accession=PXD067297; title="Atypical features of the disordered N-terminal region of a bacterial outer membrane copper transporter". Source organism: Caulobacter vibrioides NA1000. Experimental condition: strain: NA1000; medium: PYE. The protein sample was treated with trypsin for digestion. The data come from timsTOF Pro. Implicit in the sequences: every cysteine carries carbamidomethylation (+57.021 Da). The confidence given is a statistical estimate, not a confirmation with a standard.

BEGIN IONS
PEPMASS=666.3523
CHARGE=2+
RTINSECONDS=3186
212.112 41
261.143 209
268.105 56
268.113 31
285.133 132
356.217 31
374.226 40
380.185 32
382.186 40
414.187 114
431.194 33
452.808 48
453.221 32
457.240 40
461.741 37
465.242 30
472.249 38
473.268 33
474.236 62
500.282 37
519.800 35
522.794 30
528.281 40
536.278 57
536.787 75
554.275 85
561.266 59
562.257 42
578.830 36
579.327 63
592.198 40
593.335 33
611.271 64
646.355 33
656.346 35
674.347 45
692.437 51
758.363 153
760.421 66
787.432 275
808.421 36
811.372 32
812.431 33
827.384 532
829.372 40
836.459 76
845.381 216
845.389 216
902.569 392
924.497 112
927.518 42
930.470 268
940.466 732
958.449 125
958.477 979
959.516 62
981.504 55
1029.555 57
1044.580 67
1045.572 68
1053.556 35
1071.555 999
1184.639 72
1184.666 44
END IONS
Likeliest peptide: FHPATGFSLLLE
Posterior probability: 99%
Mods: none; Chemical formula: C64H94N14O17; Theoretical neutral mass: 1330.6921 Da; Precursor error: -1.6 ppm; Bond coverage: 8 of 11; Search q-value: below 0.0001; Precursor neutral mass: 1330.690 Da; Specificity: one end was not made by the enzyme; Residues the ladder does not order: F1-H2, T5-F7
Interpreted peaks: 1071.555 (b10); 958.477 (b9); 940.466 (b9-18); 827.384 (b8-18); 845.389 (b8); 261.143 (y2); 758.363 (b7); 285.133 (b2); 1184.639 (b11); 760.421 (y7-18); 561.266 (internal-PATGFS); 536.278 (b10^2); 1029.555 (y10-18); 374.226 (y3); 382.186 (b3); 453.221 (b4); 356.217 (y3-18)